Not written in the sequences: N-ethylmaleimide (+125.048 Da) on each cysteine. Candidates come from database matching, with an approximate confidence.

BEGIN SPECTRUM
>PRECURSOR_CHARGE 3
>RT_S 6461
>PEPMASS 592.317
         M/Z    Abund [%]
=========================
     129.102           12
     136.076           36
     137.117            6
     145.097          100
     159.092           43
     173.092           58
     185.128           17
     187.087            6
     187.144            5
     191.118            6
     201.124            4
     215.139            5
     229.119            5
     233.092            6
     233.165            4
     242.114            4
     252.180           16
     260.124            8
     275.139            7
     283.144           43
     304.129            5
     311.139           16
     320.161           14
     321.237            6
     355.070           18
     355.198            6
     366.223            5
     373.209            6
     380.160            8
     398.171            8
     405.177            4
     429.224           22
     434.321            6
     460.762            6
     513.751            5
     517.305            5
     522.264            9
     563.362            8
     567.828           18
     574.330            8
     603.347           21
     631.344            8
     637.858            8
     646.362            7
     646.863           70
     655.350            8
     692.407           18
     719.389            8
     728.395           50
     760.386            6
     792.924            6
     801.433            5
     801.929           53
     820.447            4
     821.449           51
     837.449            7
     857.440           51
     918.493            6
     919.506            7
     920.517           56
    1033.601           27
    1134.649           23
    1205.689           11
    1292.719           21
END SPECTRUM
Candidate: TAFYSATLVEEELK[+8.0142]R[+10.0083] [0.99]
Theoretical neutral mass: 1773.9268 Da
Matched intensity: 74%
Taxon: Drosophila melanogaster
Residues whose order the peaks leave open: none
Ion assignments:
imm. Y	136.076
a(2)	145.097
b(2)	173.092
y(1)	185.128
internal TL-CO	187.144
internal VE-CO	201.124
internal TL	215.139
internal VE	229.119
internal SAT-H2O	242.114
internal SAT	260.124
internal FY-CO	283.144
internal FY	311.139
b(3)	320.161
y(2)	321.237
internal SATL	373.209
internal FYS-H2O	380.160
internal FYS	398.171
y(3)	434.321
y(7) 2+	460.762
y(8) 2+	517.305
y(4)	563.362
y(9) 2+	567.828
y(10) 2+	603.347
y(11)-H2O 2+	637.858
y(11) 2+	646.863
y(5)	692.407
y(12)-H2O 2+	719.389
y(12) 2+	728.395
y(13)-H2O 2+	792.924
y(13) 2+	801.929
y(6)	821.449
y(14) 2+	837.449
y(7)	920.517
y(8)	1033.601
y(9)	1134.649
y(10)	1205.689
y(11)	1292.719

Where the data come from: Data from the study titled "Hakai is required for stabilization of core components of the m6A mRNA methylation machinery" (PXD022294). Species: Drosophila melanogaster. The protease used was trypsin. Run on Q Exactive Plus, fragmented with HCD.